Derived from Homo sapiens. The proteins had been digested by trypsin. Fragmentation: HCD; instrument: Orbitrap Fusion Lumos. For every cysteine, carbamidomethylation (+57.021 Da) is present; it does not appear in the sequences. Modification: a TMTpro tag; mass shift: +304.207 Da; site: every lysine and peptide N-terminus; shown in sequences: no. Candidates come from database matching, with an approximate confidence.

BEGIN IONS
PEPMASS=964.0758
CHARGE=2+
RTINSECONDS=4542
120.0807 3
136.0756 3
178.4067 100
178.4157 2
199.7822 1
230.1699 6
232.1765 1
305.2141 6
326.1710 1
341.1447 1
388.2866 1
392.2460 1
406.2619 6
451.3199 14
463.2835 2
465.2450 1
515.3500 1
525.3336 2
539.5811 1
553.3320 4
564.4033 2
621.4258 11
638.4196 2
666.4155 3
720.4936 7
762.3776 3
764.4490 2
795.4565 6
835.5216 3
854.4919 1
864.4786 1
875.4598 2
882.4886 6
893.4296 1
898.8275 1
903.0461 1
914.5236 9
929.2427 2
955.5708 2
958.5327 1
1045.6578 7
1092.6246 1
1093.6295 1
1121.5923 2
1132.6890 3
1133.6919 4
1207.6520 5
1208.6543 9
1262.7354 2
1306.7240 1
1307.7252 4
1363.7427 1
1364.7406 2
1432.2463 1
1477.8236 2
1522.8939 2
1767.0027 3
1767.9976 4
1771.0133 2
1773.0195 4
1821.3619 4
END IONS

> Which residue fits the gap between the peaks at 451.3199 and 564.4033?
The residue matching the gap of 113.0834 is leucine or isoleucine (L/I), residue mass 113.0841.

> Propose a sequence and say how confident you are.
TFLESPLDVGIK (confidence 99%)

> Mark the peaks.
{"y1": 451.3199, "y3": 621.4258, "y7": 1045.6578, "y4": 720.4936, "b5": 882.4886, "b1": 406.2619, "b4": 795.4565, "whole tag": 305.2141, "b8": 1207.6520, "b2": 553.3320, "y8 isotope": 1133.6919, "y8": 1132.6890, "b3": 666.4155, "F immonium": 120.0807, "y5": 835.5216, "y2": 564.4033, "a2": 525.3336, "a3": 638.4196, "b9": 1306.7240, "int(PLD)": 326.1710, "b7 isotope": 1093.6295, "b5-H2O": 864.4786, "b7": 1092.6246, "b10": 1363.7427, "a5": 854.4919}

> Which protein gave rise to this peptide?
Rap guanine nucleotide exchange factor 6 (RAPGEF6, Q8TEU7), residues 449 to 460.

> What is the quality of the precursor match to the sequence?
The theoretical m/z is 964.0734, which gives an error of +2.5 ppm.

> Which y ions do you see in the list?
y1, y2, y3, y4, y5, y7 and y8.

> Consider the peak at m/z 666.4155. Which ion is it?
m/z 666.4155, ion b3, the first 3 residues (TFL), charge 1+.